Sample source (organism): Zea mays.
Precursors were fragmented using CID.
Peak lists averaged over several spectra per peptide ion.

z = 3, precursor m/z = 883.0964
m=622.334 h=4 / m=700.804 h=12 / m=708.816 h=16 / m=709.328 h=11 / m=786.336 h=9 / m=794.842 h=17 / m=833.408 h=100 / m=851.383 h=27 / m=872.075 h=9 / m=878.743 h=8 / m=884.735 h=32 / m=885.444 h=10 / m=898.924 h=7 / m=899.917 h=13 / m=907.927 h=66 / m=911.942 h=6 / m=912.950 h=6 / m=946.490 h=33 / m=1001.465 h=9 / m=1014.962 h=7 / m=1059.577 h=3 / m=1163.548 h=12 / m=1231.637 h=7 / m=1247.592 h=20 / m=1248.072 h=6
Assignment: GPPAGSGSGHPTDANLGDLLPDGFLER
Certainty: 60%
Other contenders: anything else - 40%
Fragment ions:
708.816: b16(2+)
709.328: b16(2+) M+1
786.336: b18-17(2+)
794.842: b18(2+)
833.408: y7
851.383: b19(2+)
898.924: b20-18(2+)
907.927: b20(2+)
912.950: y17-18(2+)
946.490: y8
1059.577: y9
1163.548: b25-18(2+)
1231.637: y11